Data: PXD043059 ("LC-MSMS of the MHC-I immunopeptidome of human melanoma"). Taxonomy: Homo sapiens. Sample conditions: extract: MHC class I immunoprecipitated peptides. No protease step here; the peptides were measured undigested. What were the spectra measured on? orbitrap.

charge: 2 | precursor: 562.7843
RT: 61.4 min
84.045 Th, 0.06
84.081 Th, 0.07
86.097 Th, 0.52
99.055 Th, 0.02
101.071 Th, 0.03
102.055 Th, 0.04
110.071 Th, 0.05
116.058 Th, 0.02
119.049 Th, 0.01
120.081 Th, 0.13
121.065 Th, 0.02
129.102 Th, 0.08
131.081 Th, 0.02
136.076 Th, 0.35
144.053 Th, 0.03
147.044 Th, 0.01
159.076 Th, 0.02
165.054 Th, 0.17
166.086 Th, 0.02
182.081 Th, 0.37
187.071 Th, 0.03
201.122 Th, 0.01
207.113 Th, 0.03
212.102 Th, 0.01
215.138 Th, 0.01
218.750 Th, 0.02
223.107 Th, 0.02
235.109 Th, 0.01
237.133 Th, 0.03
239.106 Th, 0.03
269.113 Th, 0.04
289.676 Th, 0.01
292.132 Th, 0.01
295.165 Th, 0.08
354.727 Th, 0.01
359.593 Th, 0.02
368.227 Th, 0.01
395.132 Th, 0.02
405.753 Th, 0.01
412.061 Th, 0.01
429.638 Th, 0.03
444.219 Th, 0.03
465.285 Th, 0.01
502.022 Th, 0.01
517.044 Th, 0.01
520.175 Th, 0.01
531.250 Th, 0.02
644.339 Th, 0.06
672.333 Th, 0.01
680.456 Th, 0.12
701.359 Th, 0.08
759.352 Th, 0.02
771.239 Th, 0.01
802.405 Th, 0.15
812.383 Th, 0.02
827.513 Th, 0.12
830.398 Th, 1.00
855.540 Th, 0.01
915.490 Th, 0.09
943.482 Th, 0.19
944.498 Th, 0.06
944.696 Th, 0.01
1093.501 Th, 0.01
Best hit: ASERSLGELY, 99%
Formula: C48H77N13O18; Backbone bonds with an ion: 7 of 9; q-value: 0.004; Protein: Methionine--tRNA ligase, mitochondrial (MARS2, Q96GW9)
Matched peaks: {"182.081": "y1 +Y", "295.165": "y2 +L", "159.076": "b2 +AS", "444.219": "b4 +ER", "531.250": "b5 +S", "644.339": "b6 +L", "701.359": "b7 +G", "830.398": "b8 +E", "943.482": "b9 +L", "812.383": "b8-H2O", "131.081": "a2", "802.405": "a8", "915.490": "a9", "187.071": "internal GE", "201.122": "internal SL", "84.045": "E-H2O immonium", "86.097": "L/I immonium", "102.055": "E immonium", "136.076": "Y immonium"}